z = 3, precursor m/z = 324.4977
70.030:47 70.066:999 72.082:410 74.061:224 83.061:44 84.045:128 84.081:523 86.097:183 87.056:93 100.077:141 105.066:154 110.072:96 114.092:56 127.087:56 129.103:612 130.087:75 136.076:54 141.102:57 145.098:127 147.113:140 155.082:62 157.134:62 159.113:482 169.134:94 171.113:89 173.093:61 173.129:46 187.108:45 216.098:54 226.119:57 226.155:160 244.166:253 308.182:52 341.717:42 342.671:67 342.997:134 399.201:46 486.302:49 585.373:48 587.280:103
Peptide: SVTPSTHDK
Probability correct: 98%
Molecular formula: C40H66N12O16 | Error: -0.7 ppm | Matched intensity: 61% | Bonds covered: 5 of 8 | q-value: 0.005 | Protein's organism: Homo sapiens | Measured neutral mass: 970.471 Da
Assigned peaks: imm. P (70.066), imm. V (72.082), y1^2 (74.061), imm. K-NH3 (84.081), imm. H (110.072), y1-H2O (129.103), y1-NH3 (130.087), y1 (147.113), a2 (159.113), b2 (187.108), y6^2 (342.671), y3 (399.201), y5 (587.280)

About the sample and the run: Taxon: Homo sapiens. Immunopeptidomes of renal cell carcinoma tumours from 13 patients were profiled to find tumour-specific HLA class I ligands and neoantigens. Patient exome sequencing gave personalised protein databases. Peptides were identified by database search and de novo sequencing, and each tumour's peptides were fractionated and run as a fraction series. No protease was used to prepare these peptides. Spectra were acquired on Q Exactive HF.